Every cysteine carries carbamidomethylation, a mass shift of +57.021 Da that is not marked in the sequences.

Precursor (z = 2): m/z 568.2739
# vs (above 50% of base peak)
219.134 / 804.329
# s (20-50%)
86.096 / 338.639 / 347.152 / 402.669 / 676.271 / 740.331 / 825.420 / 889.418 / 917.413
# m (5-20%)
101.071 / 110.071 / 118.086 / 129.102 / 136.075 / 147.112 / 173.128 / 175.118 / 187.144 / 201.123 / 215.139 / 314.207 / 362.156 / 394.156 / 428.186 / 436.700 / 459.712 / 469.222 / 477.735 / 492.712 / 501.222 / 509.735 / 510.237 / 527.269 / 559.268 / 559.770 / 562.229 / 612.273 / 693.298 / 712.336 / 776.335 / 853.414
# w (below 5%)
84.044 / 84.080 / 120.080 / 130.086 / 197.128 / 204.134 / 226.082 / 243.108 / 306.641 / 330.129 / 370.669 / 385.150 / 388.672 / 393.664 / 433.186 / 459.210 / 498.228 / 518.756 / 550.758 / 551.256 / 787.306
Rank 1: M[Oxidation]REENQLTV
Estimated confidence: 0.99
PTMs: oxidation on M1
Chemical formula: C45H78N14O18S
Theoretical neutral mass: 1134.5339 Da
Matched intensity: 74%
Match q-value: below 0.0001
Neutral mass: 1134.533 Da
Residues whose order the peaks leave open: M1-E3
Ions assigned: 118.086 y_1 +V; 219.134 y_2 +T; 433.186 b_3 +M[Oxidation]RE; 562.229 b_4 +E; 676.271 b_5 +N; 338.639 b_5++; 804.329 b_6 +Q; 402.669 b_6++; 917.413 b_7 +L; 459.210 b_7++; 509.735 b_8++ +T; 201.123 y_2-H2O; 314.207 y_3-H2O; 498.228 b_4-CH4SO; 612.273 b_5-CH4SO; 330.129 b_5-NH3++; 740.331 b_6-CH4SO; 787.306 b_6-NH3; 393.664 b_6-H2O++; 394.156 b_6-NH3++; 853.414 b_7-CH4SO; 501.222 b_8-NH3++; 776.335 a_6; 889.418 a_7; 559.268 prec-H2O++; 187.144 LT-CO internal; 197.128 LT-H2O internal; 215.139 LT internal; 243.108 NQ internal; 84.044 immonium E-H2O; 86.096 immonium L/I; 101.071 immonium Q; 510.237 b_8++ iso1; 559.770 prec-H2O++ iso1

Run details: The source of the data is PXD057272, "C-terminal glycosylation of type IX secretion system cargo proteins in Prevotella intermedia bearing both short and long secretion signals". The analysed material came from Prevotella intermedia ATCC 25611 = DSM 20706. Conditions of this sample: strain: ATCC 25611; medium: brain-heart infusion and tryptic soy broth with hemin, vitamin K and cysteine; time: 24 h growth. Proteins were digested with trypsin. Acquisition was done on Orbitrap Fusion Lumos.